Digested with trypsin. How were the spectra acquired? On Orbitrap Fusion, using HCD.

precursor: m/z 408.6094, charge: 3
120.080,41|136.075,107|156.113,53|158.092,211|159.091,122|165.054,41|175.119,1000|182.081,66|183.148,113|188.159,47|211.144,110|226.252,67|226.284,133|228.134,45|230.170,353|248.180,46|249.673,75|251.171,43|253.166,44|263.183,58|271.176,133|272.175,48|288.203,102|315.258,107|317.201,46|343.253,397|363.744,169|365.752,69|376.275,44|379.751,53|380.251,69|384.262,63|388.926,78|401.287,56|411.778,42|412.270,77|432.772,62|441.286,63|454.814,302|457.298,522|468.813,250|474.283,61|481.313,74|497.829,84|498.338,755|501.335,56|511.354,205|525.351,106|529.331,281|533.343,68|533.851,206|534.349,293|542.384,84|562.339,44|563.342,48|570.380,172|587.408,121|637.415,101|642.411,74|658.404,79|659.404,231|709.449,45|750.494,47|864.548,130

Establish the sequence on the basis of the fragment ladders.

The 3+ precursor at m/z 408.6094 corresponds to a neutral mass of 1222.806 Da.

y ions read from the C-terminal end; the starting point is water plus a proton (19.018):
y1 175.119: +156.101 = R
y2 288.203: +113.084 = L/I
y3 401.287: +113.084 = L/I
y4 498.338: +97.051 = P
What is left from the last y ion to MH+: 725.48 = a gap, left open

b-ion series, N-terminus onward, starting at 1.007 (a proton):
b1 343.253: +342.246 = L/I with the terminal +229.16
b2 457.298: +114.045 = N
b3 570.380: +113.082 = L/I

Given the precursor mass, the b ion at 570.380 and the y ion at 498.338 break bonds that are 156.10 apart: R

Assigned peptide (tmt)-LNIRPLLR, theoretical mass 1222.808 Da. The mass differences alone cannot distinguish L from I.

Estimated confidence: 99%
Ions assigned: 175.119 = y(1), 288.203 = y(2), 401.287 = y(3), 498.338 = y(4), 249.673 = y(4)²⁺, 384.262 = y(6)²⁺, 441.286 = y(7)²⁺, 343.253 = b(1), 457.298 = b(2), 570.380 = b(3), 363.744 = b(4)²⁺, 412.270 = b(5)²⁺, 468.813 = b(6)²⁺, 525.351 = b(7)²⁺, 158.092 = y(1)-NH3, 271.176 = y(2)-NH3, 481.313 = y(4)-NH3, 637.415 = y(5)-NH3, 750.494 = y(6)-NH3, 864.548 = y(7)-NH3, 432.772 = y(7)-NH3²⁺, 709.449 = b(4)-NH3, 315.258 = a(1), 542.384 = a(3), 183.148 = int(PL-CO), 211.144 = int(PL), 228.134 = int(NI), 230.170 = whole tag